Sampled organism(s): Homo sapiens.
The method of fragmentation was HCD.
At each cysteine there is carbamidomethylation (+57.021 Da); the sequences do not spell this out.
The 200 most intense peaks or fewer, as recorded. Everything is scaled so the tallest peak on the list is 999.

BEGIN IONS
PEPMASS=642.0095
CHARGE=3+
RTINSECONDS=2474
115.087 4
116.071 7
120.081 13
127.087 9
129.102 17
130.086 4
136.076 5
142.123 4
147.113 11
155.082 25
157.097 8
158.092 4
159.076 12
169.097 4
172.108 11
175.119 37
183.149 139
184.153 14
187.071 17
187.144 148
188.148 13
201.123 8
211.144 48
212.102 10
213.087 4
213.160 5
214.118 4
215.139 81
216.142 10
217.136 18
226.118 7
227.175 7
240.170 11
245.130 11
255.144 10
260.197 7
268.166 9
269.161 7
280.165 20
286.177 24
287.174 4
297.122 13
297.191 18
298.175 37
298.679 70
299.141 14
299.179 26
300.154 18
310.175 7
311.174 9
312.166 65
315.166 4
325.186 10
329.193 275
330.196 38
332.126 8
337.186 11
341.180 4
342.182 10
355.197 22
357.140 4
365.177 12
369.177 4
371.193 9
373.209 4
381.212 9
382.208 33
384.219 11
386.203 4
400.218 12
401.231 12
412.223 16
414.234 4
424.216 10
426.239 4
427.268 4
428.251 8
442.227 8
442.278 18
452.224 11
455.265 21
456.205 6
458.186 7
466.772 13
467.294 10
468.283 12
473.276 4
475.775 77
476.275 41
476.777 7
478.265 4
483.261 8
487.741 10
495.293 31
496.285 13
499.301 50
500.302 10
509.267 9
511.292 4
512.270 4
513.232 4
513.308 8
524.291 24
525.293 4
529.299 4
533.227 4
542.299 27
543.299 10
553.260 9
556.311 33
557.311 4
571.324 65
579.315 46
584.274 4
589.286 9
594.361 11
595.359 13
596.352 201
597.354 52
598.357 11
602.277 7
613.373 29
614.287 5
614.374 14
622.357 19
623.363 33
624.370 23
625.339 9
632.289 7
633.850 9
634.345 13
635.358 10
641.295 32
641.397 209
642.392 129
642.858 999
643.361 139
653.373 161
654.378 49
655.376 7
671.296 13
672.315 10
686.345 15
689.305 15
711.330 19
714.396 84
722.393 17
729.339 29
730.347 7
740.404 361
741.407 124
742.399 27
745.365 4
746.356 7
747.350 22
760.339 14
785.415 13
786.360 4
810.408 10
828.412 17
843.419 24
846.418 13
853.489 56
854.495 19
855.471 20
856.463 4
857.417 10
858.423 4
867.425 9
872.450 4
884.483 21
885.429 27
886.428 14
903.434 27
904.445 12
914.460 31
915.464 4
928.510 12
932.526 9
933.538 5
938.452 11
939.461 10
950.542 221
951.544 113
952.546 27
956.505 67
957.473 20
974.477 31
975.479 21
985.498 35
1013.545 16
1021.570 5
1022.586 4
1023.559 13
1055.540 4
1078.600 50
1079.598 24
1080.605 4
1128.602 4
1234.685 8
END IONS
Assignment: TLASSETGVGAPISGPGIPGR
ID confidence: high
Mods: none | Elemental formula: C82H138N24O29 | Theoretical neutral mass: 1923.0062 Da | Share of listed intensity explained: 51% | Taxon: Homo sapiens | Order not fixed by the main ion series: T1-L2, S5-E6, P19-G20
Assigned peaks: internal GP-CO at 127.087, internal GV-CO at 129.102, internal GP at 155.082, internal GV at 157.097, y1-NH3 at 158.092, internal AS at 159.076, internal AP at 169.097, y1 at 175.119, internal PI-CO at 183.149, internal PI-CO M+1 at 184.153, a2 at 187.144, a2 M+1 at 188.148, internal IS at 201.123, internal PI at 211.144, internal GPG at 212.102, internal GVG at 214.118, b2 at 215.139, b2 M+1 at 216.142, internal GAP at 226.118, b3-H2O at 268.166, internal PIS-H2O at 280.165, b3 at 286.177, internal PIS at 298.175, y6++ at 298.679, y6++ M+1 at 299.179, y3-NH3 at 312.166, internal TGVG at 315.166, internal VGAP at 325.186, y3 at 329.193, y3 M+1 at 330.196, b4-H2O at 355.197, b4 at 373.209, b5-H2O at 442.227, y4 at 442.278, y10-H2O++ at 466.772, y10++ at 475.775, y10++ M+1 at 476.275, y10++ M+2 at 476.777, y5 at 499.301, y5 M+1 at 500.302, y11++ at 511.292, b6 at 589.286, y6 at 596.352, y6 M+1 at 597.354, y6 M+2 at 598.357, y7 at 653.373, y7 M+1 at 654.378, y7 M+2 at 655.376, b7-H2O at 672.315, y8-H2O at 722.393, b8-H2O at 729.339, b8-H2O M+1 at 730.347, y8 at 740.404, y8 M+1 at 741.407, b8 at 747.350, b9-H2O at 828.412, b9 at 846.418, y9 at 853.489, y9 M+1 at 854.495, b10-H2O at 885.429, b10-H2O M+1 at 886.428, b10 at 903.434, b10 M+1 at 904.445, y10-H2O at 932.526, y10-H2O M+1 at 933.538, y10 at 950.542, y10 M+1 at 951.544, y10 M+2 at 952.546, b11 at 974.477, b11 M+1 at 975.479, y11 at 1021.570, y12 at 1078.600, y12 M+1 at 1079.598, y12 M+2 at 1080.605, y14 at 1234.685